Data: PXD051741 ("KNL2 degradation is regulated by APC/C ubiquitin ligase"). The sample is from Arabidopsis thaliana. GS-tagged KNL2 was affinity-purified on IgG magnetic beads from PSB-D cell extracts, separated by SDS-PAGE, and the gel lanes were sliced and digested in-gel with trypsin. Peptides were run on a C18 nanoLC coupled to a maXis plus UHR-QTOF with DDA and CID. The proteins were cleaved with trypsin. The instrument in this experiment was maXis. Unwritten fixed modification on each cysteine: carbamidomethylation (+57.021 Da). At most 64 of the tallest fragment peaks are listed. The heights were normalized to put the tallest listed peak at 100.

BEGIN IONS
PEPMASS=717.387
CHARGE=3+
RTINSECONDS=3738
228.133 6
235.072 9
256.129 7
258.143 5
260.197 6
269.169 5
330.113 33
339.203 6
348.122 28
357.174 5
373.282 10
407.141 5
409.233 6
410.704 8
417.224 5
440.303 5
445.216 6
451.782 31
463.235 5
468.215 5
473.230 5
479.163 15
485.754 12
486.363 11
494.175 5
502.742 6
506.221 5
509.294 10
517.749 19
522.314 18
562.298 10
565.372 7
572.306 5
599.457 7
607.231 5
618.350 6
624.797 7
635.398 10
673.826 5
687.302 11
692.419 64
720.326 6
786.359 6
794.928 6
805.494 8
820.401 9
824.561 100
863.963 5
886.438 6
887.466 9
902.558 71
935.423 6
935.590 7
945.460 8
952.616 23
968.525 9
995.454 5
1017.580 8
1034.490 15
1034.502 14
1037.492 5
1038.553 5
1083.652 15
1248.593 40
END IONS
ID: VDPLHPDLM[Oxidation]VDPLGILRPH (secure, 99%)
Matched intensity: 43%
Protein's organism: Arabidopsis thaliana
Specificity: one end was not made by the enzyme
Order not shown by the fragments: V1-D2, P3-H5, P6-L8, R17-H19
Assigned peaks: y3 at 409.233; y4 at 522.314; y5 at 635.398; y6 at 692.419; y7 at 805.494; y8 at 902.558; y8++ at 451.782; y9 at 1017.580; y9++ at 509.294; y14++ at 794.928; y17++ at 968.525; b5 at 562.298; b8 at 887.466; b9 at 1034.502; b9++ at 517.749; b11 at 1248.593; b11++ at 624.797; int PDLM[Oxidation]VD at 687.302